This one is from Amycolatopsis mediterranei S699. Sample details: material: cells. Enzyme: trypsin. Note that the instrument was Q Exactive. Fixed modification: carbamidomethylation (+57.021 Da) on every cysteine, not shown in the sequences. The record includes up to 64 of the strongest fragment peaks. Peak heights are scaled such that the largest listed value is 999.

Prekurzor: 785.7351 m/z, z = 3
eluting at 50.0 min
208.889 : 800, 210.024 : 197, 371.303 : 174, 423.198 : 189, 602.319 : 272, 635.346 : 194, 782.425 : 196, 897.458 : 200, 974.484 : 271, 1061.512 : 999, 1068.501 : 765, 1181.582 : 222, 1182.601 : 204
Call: ADHVIVFNGDIISGSDLGEQLR, 90%
PTMs: none
Molecular formula: C102H163N29O35
Calculated monoisotopic mass: 2354.1866 Da
Error: -1.3 ppm
Intensity explained: 62%
Backbone bonds with an ion: 7 of 21
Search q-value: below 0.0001
Protein match: Mannose-1-phosphate guanylyltransferase (RAM_05170, A0A9R0NS14)
Protein positions: 107-128
Organism: Amycolatopsis mediterranei
Neutral mass: 2354.183 Da
Stretches of unproven order: A1-V4, I5-V6, F7-D10, G14-L17, G18-R22
Fragment ions: b4 at 423.198, y5 at 602.319, b6 at 635.346, y9 at 974.484, y10 at 1061.512, b10 at 1068.501, b11 at 1181.582